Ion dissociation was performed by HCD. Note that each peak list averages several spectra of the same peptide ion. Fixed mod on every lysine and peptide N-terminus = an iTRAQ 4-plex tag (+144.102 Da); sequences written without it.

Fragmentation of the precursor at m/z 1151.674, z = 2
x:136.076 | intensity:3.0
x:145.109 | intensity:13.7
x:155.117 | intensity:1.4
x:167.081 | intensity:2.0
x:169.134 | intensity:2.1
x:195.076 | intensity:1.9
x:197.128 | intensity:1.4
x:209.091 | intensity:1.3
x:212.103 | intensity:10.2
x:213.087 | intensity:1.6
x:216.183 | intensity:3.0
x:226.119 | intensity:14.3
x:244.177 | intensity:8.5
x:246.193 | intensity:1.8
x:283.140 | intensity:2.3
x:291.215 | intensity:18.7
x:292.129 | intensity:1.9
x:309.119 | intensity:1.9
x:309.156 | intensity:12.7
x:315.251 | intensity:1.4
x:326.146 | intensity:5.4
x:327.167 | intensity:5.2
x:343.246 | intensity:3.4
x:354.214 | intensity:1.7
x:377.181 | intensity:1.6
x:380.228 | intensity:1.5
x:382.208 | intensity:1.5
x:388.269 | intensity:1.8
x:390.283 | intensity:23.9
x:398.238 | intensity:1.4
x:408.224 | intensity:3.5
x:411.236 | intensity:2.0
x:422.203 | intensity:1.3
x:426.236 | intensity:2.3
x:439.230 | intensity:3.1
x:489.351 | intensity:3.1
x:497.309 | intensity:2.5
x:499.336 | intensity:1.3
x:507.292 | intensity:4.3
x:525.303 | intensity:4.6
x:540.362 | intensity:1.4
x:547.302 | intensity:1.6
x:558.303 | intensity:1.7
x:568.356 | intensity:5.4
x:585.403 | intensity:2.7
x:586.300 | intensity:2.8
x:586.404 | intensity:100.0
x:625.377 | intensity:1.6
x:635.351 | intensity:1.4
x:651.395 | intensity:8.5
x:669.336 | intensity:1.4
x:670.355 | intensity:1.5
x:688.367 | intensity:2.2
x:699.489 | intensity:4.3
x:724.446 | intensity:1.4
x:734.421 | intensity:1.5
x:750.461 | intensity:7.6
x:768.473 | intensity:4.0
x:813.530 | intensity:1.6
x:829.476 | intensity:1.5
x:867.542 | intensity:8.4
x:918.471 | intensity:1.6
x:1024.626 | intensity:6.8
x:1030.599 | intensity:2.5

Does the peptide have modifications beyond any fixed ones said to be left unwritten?
The answer is no.

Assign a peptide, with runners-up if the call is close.
VVPQTVVYTFPNNIPVVK
Certainty: almost certain, 99%

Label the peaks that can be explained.
imm. Y = 136.076 | cleaved tag = 145.109 | int VP-CO = 169.134 | int VP = 197.128 | int PN = 212.103 | a1 = 216.183 | int PQ = 226.119 | b1 = 244.177 | y1 = 291.215 | int PQT-H2O = 309.156 | a2 = 315.251 | int PNN = 326.146 | int PQT = 327.167 | b2 = 343.246 | y2 = 390.283 | int VPQT = 426.236 | int PNNI = 439.230 | y3 = 489.351 | int PQTVV = 525.303 | a4 = 540.362 | b4 = 568.356 | y4 = 586.404 | int PNNIPV = 635.351 | b5-H2O = 651.395 | int PQTVVY = 688.367 | y5 = 699.489 | b6-H2O = 750.461 | b6 = 768.473 | y6 = 813.530 | b7 = 867.542 | y8 = 1024.626 | b8 = 1030.599